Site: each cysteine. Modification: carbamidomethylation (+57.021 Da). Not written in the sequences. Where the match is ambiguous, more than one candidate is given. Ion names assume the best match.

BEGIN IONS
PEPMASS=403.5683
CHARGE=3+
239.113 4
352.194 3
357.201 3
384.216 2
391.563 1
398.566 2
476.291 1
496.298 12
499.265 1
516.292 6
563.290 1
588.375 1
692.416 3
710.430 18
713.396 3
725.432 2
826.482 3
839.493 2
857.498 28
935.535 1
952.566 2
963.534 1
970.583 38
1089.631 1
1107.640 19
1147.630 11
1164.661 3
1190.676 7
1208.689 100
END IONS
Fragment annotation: 496.298 (y4), 710.430 (y5), 857.498 (y6), 970.583 (y7), 1107.640 (y8), 239.113 (b2), 352.194 (b3), 499.265 (b4), 713.396 (b5), 357.201 (b5 2+), 826.482 (b6), 963.534 (b7), 1208.689 (prec), 588.375 (int IFK[hydroxyisobutyryl]I)
Proposed sequence: THIFK[hydroxyisobutyryl]IHAR
Est. probability: 90%
Mods: hydroxyisobutyrylation on K5
Molecular formula: C56H89N17O13
Calculated monoisotopic mass: 1207.6826 Da
Share of listed intensity explained: 83%
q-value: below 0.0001
Organism: Mus musculus
Stretches of unproven order: A8-R9

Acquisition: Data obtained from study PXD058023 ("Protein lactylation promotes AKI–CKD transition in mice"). Sample organism: Mus musculus. Conditions of this sample: material: kidney. Protease used: trypsin. Instrument of acquisition: timsTOF Pro. Fragment m/z values are singly charged equivalents where a charge could be assigned, and as recorded otherwise.